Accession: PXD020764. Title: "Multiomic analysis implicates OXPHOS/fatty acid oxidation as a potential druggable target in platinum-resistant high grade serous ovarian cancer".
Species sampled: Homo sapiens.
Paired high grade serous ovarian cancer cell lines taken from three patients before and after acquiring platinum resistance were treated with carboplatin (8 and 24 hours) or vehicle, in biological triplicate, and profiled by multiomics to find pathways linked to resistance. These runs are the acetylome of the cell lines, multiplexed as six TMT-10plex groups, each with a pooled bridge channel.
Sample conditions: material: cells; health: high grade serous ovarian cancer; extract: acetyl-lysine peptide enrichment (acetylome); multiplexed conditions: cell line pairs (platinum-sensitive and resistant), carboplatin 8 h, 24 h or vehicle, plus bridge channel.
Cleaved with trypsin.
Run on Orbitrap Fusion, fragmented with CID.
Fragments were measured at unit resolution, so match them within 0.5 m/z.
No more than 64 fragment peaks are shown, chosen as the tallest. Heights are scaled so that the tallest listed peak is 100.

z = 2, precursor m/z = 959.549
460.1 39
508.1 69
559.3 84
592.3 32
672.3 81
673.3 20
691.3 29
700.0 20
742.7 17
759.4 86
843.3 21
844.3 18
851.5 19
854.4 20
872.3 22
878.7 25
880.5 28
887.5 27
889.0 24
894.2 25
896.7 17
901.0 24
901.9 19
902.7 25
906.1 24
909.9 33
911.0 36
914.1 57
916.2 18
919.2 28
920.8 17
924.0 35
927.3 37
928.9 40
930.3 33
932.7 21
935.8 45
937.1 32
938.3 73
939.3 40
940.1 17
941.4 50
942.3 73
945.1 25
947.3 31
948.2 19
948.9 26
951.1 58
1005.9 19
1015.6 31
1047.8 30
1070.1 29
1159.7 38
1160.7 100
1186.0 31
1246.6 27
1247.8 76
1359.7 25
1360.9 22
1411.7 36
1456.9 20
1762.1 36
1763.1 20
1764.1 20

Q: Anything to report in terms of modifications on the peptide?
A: Yes, the peptide carries a TMT 6/10/11-plex tag on the N-terminus, acetylation on K9 and a TMT 6/10/11-plex tag on K13.

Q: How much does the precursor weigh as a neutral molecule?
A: 1917.083 Da, obtained as 2 × (m/z − 1.00728).

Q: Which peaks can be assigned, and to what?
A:
  592.3 y3
  691.3 y4
  1159.7 y8
  1246.6 y9
  1359.7 y10
  460.1 b2
  559.3 b3
  672.3 b4
  759.4 b5
  673.3 b4 iso1
  1360.9 y10 iso1

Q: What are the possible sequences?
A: (tmt)-TEVLSPNSK(ac)VESK(tmt), confident